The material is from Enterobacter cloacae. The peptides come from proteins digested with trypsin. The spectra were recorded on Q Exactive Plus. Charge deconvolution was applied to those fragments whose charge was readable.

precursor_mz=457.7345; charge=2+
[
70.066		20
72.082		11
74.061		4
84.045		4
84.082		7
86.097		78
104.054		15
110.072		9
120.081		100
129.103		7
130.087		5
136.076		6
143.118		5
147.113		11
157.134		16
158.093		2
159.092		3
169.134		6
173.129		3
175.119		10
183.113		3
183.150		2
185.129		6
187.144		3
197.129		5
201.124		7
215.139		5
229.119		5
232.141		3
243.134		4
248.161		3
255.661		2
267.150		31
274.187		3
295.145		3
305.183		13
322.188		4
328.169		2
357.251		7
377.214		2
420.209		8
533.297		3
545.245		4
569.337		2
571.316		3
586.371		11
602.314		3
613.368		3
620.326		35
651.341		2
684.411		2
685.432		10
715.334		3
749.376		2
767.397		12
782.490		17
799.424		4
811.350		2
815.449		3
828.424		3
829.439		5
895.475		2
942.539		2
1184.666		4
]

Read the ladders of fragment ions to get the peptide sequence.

The uncharged mass of the precursor at m/z 457.7345 (2+) is 913.454 Da.

Starting from water plus a proton (19.018), the y series reads from the C-terminus:
y1 147.113: +128.095 = K
y2 248.161: +101.048 = T
y3 305.183: +57.022 = G
y4 420.209: +115.026 = D
y5 533.297: +113.088 = L/I
y6 620.326: +87.029 = S
y7 767.397: +147.071 = F
Delta (MH+ - last y): 147.06 = F

Sequence matched: FFSIDGTK (theoretical mass 913.455 Da). The steps do not tell L from I, so the letters chosen there are not shown by the ladders.

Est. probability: 99%
What each peak is: y1 (147.113), y2 (248.161), y3 (305.183), y4 (420.209), y5 (533.297), y5²⁺ (267.150), y6 (620.326), y7 (767.397), b2 (295.145), y1-H2O (129.103), y1-NH3 (130.087), y6-H2O (602.314), int(SI-CO) (173.129), int(SI-H2O) (183.113), int(SI) (201.124), int(ID) (229.119), imm(T) (74.061), imm(K-NH3) (84.082), imm(L/I) (86.097), imm(F) (120.081)